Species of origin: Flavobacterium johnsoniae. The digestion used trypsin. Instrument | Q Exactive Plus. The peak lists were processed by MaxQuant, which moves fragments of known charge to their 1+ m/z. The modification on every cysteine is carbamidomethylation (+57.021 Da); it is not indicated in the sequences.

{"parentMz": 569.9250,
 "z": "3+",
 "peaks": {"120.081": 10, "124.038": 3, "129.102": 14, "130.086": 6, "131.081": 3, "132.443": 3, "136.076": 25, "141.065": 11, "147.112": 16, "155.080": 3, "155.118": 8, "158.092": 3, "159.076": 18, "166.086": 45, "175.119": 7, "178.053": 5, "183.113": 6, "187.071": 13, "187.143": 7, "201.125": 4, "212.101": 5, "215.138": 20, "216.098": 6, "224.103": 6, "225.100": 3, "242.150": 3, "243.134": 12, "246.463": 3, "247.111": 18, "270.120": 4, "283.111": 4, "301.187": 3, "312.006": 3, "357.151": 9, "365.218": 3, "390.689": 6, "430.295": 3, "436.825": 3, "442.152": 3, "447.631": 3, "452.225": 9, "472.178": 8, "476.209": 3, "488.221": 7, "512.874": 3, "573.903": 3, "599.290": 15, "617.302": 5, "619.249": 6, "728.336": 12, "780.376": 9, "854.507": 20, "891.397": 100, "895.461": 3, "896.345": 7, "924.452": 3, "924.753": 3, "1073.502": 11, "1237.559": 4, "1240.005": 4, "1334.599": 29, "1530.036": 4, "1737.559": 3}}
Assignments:
120.081 Imm-F
129.102 y1-H2O
130.086 y1-NH3
131.081 a2
136.076 Imm-Y
141.065 b2-H2O
147.112 y1
159.076 b2
183.113 y3^2
365.218 y3
390.689 y6^2
599.290 y5-H2O
617.302 y5
780.376 y6
1237.559 y10
1334.599 y11
Putative IDs:
  GTTNPNDDIYHDAFK: 0.99
Modifications: none; Chemical formula: C74H106N20O27; Precursor mass error: -0.3 ppm; Share of listed intensity explained: 30%; Cleavages seen: 7 of 14; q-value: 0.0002; Taxon: Flavobacterium johnsoniae